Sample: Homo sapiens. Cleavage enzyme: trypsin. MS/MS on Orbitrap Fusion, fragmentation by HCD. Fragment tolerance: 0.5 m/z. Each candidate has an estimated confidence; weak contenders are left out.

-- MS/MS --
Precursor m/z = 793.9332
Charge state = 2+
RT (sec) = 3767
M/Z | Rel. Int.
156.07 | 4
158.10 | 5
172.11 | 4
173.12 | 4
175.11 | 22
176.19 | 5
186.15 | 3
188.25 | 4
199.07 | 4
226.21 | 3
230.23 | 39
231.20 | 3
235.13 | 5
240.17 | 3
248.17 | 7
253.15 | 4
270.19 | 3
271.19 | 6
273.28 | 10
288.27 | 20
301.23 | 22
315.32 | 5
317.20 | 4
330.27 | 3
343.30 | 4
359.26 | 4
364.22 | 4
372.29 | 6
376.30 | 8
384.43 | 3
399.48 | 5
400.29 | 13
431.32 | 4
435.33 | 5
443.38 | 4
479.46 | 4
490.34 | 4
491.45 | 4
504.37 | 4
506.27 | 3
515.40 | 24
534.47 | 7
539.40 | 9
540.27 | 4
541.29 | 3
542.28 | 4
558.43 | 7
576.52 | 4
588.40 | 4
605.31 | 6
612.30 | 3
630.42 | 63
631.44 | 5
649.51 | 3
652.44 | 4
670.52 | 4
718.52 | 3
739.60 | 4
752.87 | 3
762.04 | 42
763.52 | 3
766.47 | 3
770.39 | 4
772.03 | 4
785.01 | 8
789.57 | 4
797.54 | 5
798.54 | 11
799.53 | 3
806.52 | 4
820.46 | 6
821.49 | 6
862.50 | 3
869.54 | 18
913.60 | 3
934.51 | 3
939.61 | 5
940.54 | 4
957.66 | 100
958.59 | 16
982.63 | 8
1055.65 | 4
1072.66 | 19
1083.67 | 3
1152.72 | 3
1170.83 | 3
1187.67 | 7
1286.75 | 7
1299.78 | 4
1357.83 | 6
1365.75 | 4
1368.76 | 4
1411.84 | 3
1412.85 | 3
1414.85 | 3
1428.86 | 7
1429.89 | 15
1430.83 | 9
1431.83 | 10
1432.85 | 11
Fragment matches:
175.11: y(1) +R
288.27: y(2) +I
504.37: y(4) +SE
718.52: y(6) +IT
789.57: y(7) +A
957.66: y(9) +PA
1072.66: y(10) +D
1187.67: y(11) +D
1286.75: y(12) +V
301.23: b(1) +(tmt)-A
515.40: b(3) +VD
630.42: b(4) +D
798.54: b(6) +PA
869.54: b(7) +A
982.63: b(8) +I
1083.67: b(9) +T
1299.78: b(11) +SE
1412.85: b(12) +I
588.40: y(5)-NH3
939.61: y(9)-H2O
612.30: b(4)-H2O
1152.72: b(10)-H2O
273.28: a(1)
372.29: a(2)
400.29: b(2) or y(3)-NH3
631.44: b(4) 13C
799.53: b(6) 13C
958.59: y(9) 13C
Possible identities: {"(tmt)-AVDDPAAITSEIR": "very strong, 99%"}
Elemental formula: C65[13C]4H116N17[15N]O24
Calculated monoisotopic mass: 1585.8514 Da
Error: +0.3 ppm
Cleavages seen: 10 of 12
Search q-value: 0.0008
Organism: Homo sapiens